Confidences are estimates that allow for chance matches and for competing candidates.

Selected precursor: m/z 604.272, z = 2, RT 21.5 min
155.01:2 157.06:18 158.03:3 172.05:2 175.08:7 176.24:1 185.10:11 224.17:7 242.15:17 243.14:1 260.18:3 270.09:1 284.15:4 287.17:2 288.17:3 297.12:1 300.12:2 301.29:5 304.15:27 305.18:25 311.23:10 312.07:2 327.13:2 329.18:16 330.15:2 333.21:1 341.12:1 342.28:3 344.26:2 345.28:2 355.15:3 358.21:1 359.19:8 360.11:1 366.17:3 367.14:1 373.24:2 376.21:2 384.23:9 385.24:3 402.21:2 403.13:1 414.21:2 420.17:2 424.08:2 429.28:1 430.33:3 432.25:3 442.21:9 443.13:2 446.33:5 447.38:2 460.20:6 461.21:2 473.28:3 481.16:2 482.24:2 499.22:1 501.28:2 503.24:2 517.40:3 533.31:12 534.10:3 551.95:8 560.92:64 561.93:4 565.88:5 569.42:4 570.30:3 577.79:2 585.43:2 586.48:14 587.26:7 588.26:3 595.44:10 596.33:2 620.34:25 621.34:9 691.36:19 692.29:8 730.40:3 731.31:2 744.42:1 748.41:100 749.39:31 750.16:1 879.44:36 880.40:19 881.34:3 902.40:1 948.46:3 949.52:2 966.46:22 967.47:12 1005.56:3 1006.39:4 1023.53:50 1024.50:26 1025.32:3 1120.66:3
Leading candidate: SPGSMGASSSPSR, confident
Mods: none
Chemical formula: C46H78N16O20S
Calculated monoisotopic mass: 1206.5299 Da
Matched intensity: 72%
Bonds covered: 11 of 12
Order not shown by the fragments: P11-S12
Fragment matches: 157.06 is a2 or y1-H2O, 175.08 is y1, 185.10 is b2, 224.17 is b3-H2O, 242.15 is b3, 329.18 is b4, 342.28 is y3-NH3, 359.19 is y3, 360.11 is y3 M+1, 432.25 is a5, 442.21 is b5-H2O, 443.13 is b5-H2O M+1, 446.33 is y4, 447.38 is y4 M+1, 460.20 is b5, 461.21 is b5 M+1, 533.31 is y5, 560.92 is y12 2+, 588.26 is b7, 595.44 is p-H2O 2+, 620.34 is y6, 621.34 is y6 M+1, 691.36 is y7, 692.29 is y7 M+1, 730.40 is y8-H2O, 748.41 is y8, 749.39 is y8 M+1, 879.44 is y9, 880.40 is y9 M+1, 948.46 is y10-H2O, 966.46 is y10, 967.47 is y10 M+1, 1006.39 is y11-NH3, 1023.53 is y11, 1024.50 is y11 M+1, 1120.66 is y12

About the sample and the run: The sample was digested using trypsin. Acquired on Orbitrap Fusion Lumos with HCD. Expect fragment mass errors of up to 0.5 m/z.